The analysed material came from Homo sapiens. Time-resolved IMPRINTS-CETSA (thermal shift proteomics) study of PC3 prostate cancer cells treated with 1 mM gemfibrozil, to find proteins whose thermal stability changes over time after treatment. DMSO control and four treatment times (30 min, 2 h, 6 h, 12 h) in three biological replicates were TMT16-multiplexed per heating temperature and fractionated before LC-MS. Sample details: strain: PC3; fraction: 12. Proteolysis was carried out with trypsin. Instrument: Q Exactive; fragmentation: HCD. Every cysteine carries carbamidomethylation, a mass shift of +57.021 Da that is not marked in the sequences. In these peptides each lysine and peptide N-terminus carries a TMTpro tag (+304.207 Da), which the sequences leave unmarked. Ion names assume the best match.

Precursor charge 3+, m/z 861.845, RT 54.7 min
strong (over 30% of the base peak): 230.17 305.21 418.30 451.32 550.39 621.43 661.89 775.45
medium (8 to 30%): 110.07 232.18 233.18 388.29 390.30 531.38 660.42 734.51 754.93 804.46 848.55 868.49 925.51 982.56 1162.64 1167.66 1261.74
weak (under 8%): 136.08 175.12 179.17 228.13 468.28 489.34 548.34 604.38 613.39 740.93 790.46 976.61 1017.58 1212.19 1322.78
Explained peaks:
- 451.32: y1
- 550.39: y2
- 621.43: y3
- 734.51: y4
- 848.55: y5
- 976.61: y6
- 1261.74: y9
- 418.30: b1
- 531.38: b2
- 660.42: b3
- 775.45: b4
- 604.38: b5(2+)
- 1322.78: b6
- 661.89: b6(2+)
- 754.93: b8(2+)
- 804.46: b9(2+)
- 868.49: b10(2+)
- 925.51: b11(2+)
- 1017.58: b13(2+)
- 390.30: a1
- 228.13: internal VQ
- 548.34: internal DK
- 790.46: internal LEDK
- 305.21: tag ion
Shortlist:
  LLEDKN(deam)GEVQNLAVK [confident]
Elemental formula: C96[13C]21H198N22[15N]6O35
Calculated monoisotopic mass: 2582.5101 Da
Cleavages seen: 13 of 14
Precursor neutral mass: 2582.513 Da